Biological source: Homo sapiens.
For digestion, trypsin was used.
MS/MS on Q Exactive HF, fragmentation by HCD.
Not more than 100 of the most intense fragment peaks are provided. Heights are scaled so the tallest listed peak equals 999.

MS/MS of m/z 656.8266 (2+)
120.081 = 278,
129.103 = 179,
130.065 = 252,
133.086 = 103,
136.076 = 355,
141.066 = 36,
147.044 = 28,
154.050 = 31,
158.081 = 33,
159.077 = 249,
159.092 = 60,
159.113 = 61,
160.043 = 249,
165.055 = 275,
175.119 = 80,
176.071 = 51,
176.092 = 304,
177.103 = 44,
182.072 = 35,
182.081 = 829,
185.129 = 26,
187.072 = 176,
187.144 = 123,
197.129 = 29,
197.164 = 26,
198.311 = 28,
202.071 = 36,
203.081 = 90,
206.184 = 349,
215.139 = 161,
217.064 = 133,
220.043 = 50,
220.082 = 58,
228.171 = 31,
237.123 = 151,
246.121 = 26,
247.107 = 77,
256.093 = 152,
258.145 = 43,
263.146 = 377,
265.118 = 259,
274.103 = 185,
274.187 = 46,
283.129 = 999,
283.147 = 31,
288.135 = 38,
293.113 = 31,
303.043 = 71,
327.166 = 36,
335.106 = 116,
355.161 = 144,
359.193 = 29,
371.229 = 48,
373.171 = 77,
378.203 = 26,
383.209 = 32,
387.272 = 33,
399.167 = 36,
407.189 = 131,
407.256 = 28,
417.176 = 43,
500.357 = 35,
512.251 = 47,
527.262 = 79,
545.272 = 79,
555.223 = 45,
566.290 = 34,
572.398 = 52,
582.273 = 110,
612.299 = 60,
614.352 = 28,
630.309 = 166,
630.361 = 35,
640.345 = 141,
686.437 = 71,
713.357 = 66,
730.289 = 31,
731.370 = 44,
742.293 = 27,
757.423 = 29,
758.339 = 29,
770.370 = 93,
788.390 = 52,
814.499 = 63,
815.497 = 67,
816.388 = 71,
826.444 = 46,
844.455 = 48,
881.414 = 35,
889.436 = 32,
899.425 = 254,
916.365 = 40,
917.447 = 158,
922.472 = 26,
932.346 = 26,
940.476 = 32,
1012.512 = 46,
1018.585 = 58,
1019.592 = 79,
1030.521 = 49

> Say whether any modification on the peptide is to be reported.
No, none to report.

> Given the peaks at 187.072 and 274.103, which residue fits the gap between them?
The separation is 87.031, consistent with serine (S) at residue mass 87.032.

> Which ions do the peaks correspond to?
[(283.13, "y2"), (182.08, "y1"), (136.08, "immonium Y"), (265.12, "y2-H2O"), (899.43, "b8-H2O"), (159.08, "a2"), (274.10, "b3"), (187.07, "b2"), (630.31, "b6"), (215.14, "internal-TI"), (256.09, "b3-H2O"), (355.16, "b4-H2O"), (187.14, "internal-TI-CO"), (545.27, "internal-KEWT"), (373.17, "b4"), (816.39, "b7"), (612.30, "b6-H2O"), (159.09, "immonium W"), (788.39, "a7"), (1030.52, "b9"), (1012.51, "b9-H2O"), (258.15, "internal-KE"), (417.18, "internal-EWT"), (288.14, "internal-WT"), (399.17, "internal-EWT-H2O"), (566.29, "b10++"), (940.48, "y7"), (228.17, "internal-VK"), (197.13, "internal-TI-H2O"), (378.20, "y3-H2O"), (922.47, "y7-H2O")]

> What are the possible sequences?
DASVKEWTITY, 99%